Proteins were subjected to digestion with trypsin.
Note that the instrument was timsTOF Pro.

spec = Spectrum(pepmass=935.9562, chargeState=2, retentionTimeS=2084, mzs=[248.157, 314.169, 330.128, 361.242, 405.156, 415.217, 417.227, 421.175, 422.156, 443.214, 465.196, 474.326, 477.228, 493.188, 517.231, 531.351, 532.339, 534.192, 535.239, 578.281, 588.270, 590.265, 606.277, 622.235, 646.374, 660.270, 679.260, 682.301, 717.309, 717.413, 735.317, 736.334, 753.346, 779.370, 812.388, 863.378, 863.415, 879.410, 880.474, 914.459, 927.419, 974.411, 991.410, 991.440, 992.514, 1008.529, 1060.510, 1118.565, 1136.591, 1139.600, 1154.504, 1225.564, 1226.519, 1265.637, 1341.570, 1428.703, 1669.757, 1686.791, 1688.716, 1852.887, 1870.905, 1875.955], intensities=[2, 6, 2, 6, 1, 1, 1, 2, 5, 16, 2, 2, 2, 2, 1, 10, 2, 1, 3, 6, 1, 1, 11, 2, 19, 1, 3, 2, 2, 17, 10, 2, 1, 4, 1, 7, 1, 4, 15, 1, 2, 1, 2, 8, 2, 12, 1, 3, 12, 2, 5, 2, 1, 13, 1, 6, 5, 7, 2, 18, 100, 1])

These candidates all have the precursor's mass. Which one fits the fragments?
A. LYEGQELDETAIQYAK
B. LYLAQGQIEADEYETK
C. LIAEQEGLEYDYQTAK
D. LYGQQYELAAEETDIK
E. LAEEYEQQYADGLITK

Option E, LAEEYEQQYADGLITK. For the b and y ions, the match counts are 1 for A, 3 for B, 1 for C, 3 for D and 21 for E.

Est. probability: 99%
Peak labels:
prec: 1870.91
y6: 646.37
y7: 717.41
b4: 443.21
y8: 880.47
y11: 1265.64
y10: 1136.59
y9: 1008.53
b5: 606.28
y5: 531.35
b6: 735.32
b8: 991.44
b7: 863.38
y14: 1686.79
y12: 1428.70
b3: 314.17
a5: 578.28
y3: 361.24
b9: 1154.50
y14-NH3: 1669.76
int(EEY): 422.16
y15²⁺: 879.41
y13²⁺: 779.37
y10-H2O: 1118.57
b6-H2O: 717.31
int(AEE): 330.13
int(AEEY): 493.19
y4: 474.33
y2: 248.16
b5-H2O: 588.27
b8-NH3: 974.41
a4: 415.22